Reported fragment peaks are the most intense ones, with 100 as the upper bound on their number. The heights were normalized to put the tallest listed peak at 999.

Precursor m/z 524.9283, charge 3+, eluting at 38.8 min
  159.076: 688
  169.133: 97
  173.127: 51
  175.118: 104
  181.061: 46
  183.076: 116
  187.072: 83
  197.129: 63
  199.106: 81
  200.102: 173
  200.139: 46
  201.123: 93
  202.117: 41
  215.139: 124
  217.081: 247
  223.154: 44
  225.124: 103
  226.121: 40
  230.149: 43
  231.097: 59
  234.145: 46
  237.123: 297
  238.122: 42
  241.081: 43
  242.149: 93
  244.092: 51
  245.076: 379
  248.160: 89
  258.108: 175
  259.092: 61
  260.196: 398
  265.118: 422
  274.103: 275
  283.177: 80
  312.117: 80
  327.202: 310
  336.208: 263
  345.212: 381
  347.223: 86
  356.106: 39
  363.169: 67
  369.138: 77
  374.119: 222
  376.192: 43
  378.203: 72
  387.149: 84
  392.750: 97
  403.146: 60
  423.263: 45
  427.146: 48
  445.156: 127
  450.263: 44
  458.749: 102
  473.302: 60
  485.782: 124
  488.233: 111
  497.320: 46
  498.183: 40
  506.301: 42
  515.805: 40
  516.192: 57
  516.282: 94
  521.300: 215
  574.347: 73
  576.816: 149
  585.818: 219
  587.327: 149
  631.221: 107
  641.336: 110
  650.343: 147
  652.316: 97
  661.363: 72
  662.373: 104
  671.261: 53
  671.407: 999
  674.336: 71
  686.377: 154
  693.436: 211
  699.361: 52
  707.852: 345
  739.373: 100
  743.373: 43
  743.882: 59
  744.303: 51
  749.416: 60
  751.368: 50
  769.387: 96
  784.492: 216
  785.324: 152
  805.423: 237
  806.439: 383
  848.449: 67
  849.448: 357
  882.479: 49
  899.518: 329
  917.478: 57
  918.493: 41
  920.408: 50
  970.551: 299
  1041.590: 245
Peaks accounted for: {"y2": 248.160, "y3": 345.212, "y4": 473.302, "y6": 671.407, "y6 2+": 336.208, "y7": 784.492, "y7 2+": 392.750, "y8": 899.518, "y8 2+": 450.263, "y9": 970.551, "y9 2+": 485.782, "y10": 1041.590, "y10 2+": 521.300, "y11 2+": 585.818, "y12 2+": 650.343, "y13 2+": 707.852, "y14 2+": 743.373, "b2": 159.076, "b3": 274.103, "b4": 403.146, "y2-H2O": 230.149, "y3-H2O": 327.202, "y11-H2O 2+": 576.816, "y12-H2O 2+": 641.336, "int(AD)": 187.072, "int(PT)": 199.106, "int(DE-CO)": 217.081, "int(EE-CO)": 231.097, "int(EE-H2O)": 241.081, "int(DE)": 245.076, "int(AAD)": 258.108, "int(EE)": 259.092, "int(DEE-H2O)": 356.106, "int(DEE)": 374.119, "int(EAAD)": 387.149, "int(ADEE)": 445.156}
Sequences that fit:
- SADEEAADLPTKPTK: 99%
PTMs: none; Molecular formula: C66H109N17O27; Calculated mass: 1571.7679 Da; Mass error: -3.1 ppm; Share of listed intensity explained: 53%; Backbone bonds with an ion: 12 of 14; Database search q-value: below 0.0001; Precursor neutral mass: 1571.763 Da
Likely co-fragmented peptide: KGPEAAQSIPVKPPR, charge 3, m/z 525.64; its peaks: y1 175.118, b3 283.177, y4 497.320, y6 693.436, b8 769.387

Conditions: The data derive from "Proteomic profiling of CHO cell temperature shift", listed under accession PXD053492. The sample was obtained from Cricetulus griseus. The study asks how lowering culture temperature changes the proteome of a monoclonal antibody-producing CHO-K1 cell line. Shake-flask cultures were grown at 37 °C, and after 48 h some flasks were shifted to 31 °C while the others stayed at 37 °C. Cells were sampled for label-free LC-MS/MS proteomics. Recorded for this sample: strain: CHO-K1 (monoclonal antibody producing); material: cells; medium: SFM-II; treatment: 37 °C (no shift). For digestion, trypsin was used. Spectra from Orbitrap Eclipse, fragmentation method HCD.